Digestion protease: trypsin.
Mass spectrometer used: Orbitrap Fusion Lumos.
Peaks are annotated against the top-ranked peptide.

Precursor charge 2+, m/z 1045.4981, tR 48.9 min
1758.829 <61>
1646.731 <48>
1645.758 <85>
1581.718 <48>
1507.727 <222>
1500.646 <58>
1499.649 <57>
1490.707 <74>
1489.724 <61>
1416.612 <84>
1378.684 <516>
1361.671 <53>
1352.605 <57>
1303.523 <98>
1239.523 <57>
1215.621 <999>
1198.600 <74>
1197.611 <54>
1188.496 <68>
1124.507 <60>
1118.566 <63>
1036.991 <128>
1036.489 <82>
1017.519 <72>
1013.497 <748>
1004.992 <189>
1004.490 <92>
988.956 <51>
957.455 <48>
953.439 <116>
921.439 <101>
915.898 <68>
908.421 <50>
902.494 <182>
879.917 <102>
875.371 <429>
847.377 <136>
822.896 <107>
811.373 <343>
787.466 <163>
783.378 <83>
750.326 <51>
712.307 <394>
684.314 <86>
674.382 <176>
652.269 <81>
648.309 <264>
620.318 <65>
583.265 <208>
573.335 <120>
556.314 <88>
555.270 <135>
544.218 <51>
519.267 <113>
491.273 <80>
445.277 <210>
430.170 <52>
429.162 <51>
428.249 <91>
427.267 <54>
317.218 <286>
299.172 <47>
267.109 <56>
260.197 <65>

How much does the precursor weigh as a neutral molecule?
From (m/z − 1.00728) × 2 we get 2088.982 Da.

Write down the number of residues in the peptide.
A total of 19 residues.

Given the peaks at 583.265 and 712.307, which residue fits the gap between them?
Difference 129.042, in line with glutamate (E) (residue mass 129.043).

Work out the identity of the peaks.
1215.62 -> y11; 1013.50 -> parent-CH4SO++; 1378.68 -> y12; 875.37 -> b8; 712.31 -> b7; 811.37 -> b8-CH4SO; 317.22 -> y3; 648.31 -> b7-CH4SO; 1507.73 -> y13; 445.28 -> y4; 583.27 -> b6; 902.49 -> y8; 674.38 -> y6; 787.47 -> y7; 847.38 -> a8; 555.27 -> a6; 1036.99 -> parent-NH3++; 573.34 -> y5; 953.44 -> y17++; 519.27 -> b6-CH4SO; 822.90 -> y14++; 879.92 -> y16++; 921.44 -> y17-CH4SO++; 1303.52 -> b12; 428.25 -> y4-NH3; 556.31 -> y5-NH3; 684.31 -> a7; 1416.61 -> b13; 1036.49 -> parent-H2O++; 652.27 -> b12++; 1198.60 -> y11-NH3; 1490.71 -> y13-NH3; 1017.52 -> y9; 1188.50 -> b11; 915.90 -> b17++; 260.20 -> y2; 1118.57 -> y10; 1758.83 -> y16; 1489.72 -> y13-H2O; 1124.51 -> b11-CH4SO; 1500.65 -> b14-H2O isotope; 1352.61 -> b13-CH4SO; 1499.65 -> b14-H2O; 1239.52 -> b12-CH4SO; 267.11 -> int HE; 1197.61 -> y11-H2O; 427.27 -> y4-H2O; 430.17 -> int HEY; 750.33 -> b14-H2O++; 988.96 -> y18++; 429.16 -> int PTDD; 908.42 -> b9-CH4SO; 1581.72 -> b15-CH4SO; 299.17 -> int QGL

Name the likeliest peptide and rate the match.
{"LAM(+15.99)GGHEYPTDDLTQQGLK": "secure"}